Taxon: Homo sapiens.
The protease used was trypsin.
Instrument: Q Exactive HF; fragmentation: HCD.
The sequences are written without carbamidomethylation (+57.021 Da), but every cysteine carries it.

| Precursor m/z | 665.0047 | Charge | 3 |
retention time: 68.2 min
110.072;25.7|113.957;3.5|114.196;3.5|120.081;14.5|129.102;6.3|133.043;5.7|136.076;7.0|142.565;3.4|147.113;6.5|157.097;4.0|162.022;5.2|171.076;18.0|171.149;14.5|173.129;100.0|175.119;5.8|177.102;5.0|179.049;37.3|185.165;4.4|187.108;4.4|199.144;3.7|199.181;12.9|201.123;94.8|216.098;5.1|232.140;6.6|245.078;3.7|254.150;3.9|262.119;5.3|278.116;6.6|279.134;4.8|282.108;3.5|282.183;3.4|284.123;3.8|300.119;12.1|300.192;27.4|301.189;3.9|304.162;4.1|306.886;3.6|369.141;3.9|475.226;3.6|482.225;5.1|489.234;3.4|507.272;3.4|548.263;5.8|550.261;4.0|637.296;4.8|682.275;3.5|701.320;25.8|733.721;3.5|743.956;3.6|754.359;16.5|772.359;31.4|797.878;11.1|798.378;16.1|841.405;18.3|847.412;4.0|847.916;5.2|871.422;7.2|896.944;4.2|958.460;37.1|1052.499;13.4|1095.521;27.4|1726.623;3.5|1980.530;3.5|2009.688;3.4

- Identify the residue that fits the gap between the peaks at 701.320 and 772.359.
  Spacing 71.039 -> alanine (A), residue mass 71.037.

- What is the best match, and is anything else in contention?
  SLVVSPDSIHSVAPENEGR (almost certain)

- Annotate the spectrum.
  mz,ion
110.072,Imm-H
171.149,VV-CO internal
173.129,a2
175.119,y1
187.108,VS internal
199.144,VV internal
201.123,b2
232.140,y2
282.108,SPD-H2O internal
282.183,b3-H2O
300.119,SPD internal
300.192,b3
475.226,y4
548.263,y10^2
550.261,PDSIH internal
637.296,PDSIHS internal
701.320,y6
754.359,y14^2
772.359,y7
797.878,y15^2
798.378,y15^2+i
847.412,y16^2
847.916,y16^2+i
871.422,y8
896.944,y17^2
958.460,y9
1095.521,y10

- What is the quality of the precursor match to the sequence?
  Referenced to the computed m/z of 665.0044, the error is +0.5 ppm.

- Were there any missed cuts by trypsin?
  None.